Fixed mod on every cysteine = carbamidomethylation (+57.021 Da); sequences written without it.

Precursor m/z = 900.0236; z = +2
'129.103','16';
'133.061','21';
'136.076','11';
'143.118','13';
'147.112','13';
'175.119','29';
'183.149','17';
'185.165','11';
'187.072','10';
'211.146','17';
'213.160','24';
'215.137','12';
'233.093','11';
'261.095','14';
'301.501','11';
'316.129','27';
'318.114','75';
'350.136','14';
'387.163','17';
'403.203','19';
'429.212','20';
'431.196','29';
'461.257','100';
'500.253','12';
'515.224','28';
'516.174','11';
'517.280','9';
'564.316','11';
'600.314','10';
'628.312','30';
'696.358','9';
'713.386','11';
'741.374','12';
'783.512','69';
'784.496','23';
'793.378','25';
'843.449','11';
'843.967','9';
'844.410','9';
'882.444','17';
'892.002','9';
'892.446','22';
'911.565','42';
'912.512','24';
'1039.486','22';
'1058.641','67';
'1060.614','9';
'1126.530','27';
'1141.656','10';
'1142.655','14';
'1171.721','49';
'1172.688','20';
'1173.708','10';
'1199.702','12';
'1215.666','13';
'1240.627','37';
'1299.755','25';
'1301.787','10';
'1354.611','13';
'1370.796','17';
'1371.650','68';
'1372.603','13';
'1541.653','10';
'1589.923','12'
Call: LPW[Dioxidation]AQLFQPTIALLR (probable)
Chemical formula: C86H135N21O21; Monoisotopic mass: 1798.0141 Da; Error: +10.3 ppm; Protein match: Glutathione hydrolase 5 proenzyme (GGT5, P36269); Residues: 157-171; Protein's organism: Homo sapiens
Fragment annotation:
mz,ion
175.12,y1+
783.51,y7+
911.57,y8+
1058.64,y9+
1171.72,y10+
1299.76,y11+
1370.80,y12+
211.15,b2+
429.21,b3+
500.25,b4+
628.31,b5+
183.15,a2+
600.31,a5+
515.22,int(PW[Dioxidation]AQ)
517.28,int(QLFQ)

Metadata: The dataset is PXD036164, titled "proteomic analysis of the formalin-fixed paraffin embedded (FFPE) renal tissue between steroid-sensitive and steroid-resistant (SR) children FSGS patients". Sample species: Homo sapiens. The proteins underwent trypsin digestion. Instrument: Q Exactive HF (fragmentation by HCD).